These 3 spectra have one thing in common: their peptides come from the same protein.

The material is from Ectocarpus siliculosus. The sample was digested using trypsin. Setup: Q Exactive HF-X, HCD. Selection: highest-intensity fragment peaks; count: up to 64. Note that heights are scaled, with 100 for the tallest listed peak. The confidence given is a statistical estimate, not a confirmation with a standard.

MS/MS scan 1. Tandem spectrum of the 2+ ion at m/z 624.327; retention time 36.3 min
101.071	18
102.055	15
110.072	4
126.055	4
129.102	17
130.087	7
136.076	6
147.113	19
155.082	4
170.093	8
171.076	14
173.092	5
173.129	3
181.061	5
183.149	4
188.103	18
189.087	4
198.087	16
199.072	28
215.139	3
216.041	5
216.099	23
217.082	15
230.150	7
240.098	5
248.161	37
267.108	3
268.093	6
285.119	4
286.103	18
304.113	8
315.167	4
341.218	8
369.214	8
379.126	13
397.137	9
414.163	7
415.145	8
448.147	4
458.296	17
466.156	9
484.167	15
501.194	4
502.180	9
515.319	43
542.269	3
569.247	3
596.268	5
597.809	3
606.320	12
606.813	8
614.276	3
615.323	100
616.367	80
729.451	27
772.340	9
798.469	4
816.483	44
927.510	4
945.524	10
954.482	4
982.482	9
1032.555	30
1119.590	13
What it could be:
  QSSESITGPITK, probability 99%
Marked peaks: prec-H2O++ = 615.323 | y_6 = 616.367 | y_8 = 816.483 | y_5 = 515.319 | y_2 = 248.161 | y_10 = 1032.555 | b_2-NH3 = 199.072 | y_7 = 729.451 | b_2 = 216.099 | y_1 = 147.113 | a_1 = 101.071 | a_2 = 188.103 | b_3-NH3 = 286.103 | y_1-H2O = 129.102 | y_4 = 458.296 | b_2-H2O = 198.087 | internal SE = 217.082 | immonium E = 102.055 | y_11 = 1119.590 | y_9 = 945.524 | b_5-NH3 = 502.180 | b_10-H2O = 982.482 | b_4-NH3 = 415.145 | internal ITGP = 369.214 | internal SSE = 304.113 | b_4-H2O = 414.163 | y_1-NH3 = 130.087 | y_2-H2O = 230.150 | b_3-H2O = 285.119 | internal SE-CO = 189.087 | y_9-H2O = 927.510 | b_5-H2O = 501.194 | internal GP = 155.082 | y_8-H2O = 798.469 | b_6-H2O = 614.276 | internal IT = 215.139

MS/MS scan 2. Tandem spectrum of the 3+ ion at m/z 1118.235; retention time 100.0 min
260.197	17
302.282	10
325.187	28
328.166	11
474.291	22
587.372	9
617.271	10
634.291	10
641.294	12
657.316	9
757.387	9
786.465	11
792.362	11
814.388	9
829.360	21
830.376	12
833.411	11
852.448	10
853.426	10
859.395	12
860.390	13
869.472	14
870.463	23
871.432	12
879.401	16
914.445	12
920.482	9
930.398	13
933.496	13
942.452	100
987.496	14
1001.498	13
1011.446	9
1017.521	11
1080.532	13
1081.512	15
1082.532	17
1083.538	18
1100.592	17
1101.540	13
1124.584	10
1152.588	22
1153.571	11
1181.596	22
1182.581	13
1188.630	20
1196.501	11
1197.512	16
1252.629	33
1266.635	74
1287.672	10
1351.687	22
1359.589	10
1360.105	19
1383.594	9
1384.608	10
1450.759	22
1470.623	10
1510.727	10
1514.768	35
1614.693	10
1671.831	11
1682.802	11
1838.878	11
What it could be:
  ADRVEEEIPLNPFTAGVYVATM(ox)M(ox)AQIDVLK, probability 99%
Marked peaks: b_8 = 942.452 | b_11 = 1266.635 | y_13 = 1514.768 | y_11 = 1252.629 | internal PLN = 325.187 | y_10 = 1181.596 | y_12 = 1351.687 | y_4 = 474.291 | b_10 = 1152.588 | y_13-CH4SO = 1450.759 | b_7 = 829.360 | y_11-CH4SO = 1188.630 | y_2 = 260.197 | b_18++ = 1001.498 | y_8 = 933.496 | y_9 = 1080.532 | y_16++ = 871.432 | y_7 = 786.465 | b_15-NH3++ = 833.411 | b_13 = 1510.727 | y_5 = 587.372

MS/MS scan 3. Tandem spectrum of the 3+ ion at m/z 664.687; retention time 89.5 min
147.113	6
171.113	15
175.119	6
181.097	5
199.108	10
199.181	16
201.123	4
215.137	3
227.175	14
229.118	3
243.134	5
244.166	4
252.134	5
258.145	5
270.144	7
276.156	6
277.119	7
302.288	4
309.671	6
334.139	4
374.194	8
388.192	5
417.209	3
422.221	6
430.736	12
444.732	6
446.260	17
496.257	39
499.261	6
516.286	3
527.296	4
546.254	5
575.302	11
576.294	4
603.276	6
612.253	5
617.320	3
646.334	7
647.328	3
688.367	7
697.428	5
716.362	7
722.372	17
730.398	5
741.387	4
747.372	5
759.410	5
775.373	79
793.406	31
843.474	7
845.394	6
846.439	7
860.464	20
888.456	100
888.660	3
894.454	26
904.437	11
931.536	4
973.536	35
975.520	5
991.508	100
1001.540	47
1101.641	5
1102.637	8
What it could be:
  GGRDLFELLPTAFEGIEK, probability 99%
Marked peaks: b_8 = 888.456 | y_9 = 991.508 | b_7 = 775.373 | b_9 = 1001.540 | y_9++ = 496.257 | y_7 = 793.406 | y_8 = 894.454 | a_8 = 860.464 | y_6 = 722.372 | y_4 = 446.260 | internal LL-CO = 199.181 | internal GI = 171.113 | internal LL = 227.175 | y_5 = 575.302 | internal PT = 199.108 | b_6 = 646.334 | internal FE = 277.119 | internal PTA = 270.144 | y_1 = 147.113 | y_2 = 276.156 | b_8++ = 444.732 | b_5 = 499.261 | internal PTAFEG = 603.276 | internal PT-H2O = 181.097 | internal PTA-H2O = 252.134 | y_2-H2O = 258.145 | internal EL = 243.134 | b_7++ = 388.192 | internal PTAFE = 546.254 | internal DL-CO = 201.123 | internal FEG = 334.139 | internal EL-CO = 215.137 | internal DL = 229.118

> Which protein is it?
Acetohydroxy-acid reductoisomerase (Esi_0021_0135, D7FQZ4).

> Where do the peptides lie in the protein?
GGRDLFELLPTAFEGIEK (90-107), QSSESITGPITK (331-342), ADRVEEEIPLNPFTAGVYVATMMAQIDVLK (424-453).

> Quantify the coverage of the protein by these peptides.
60 out of 566 residues (11%).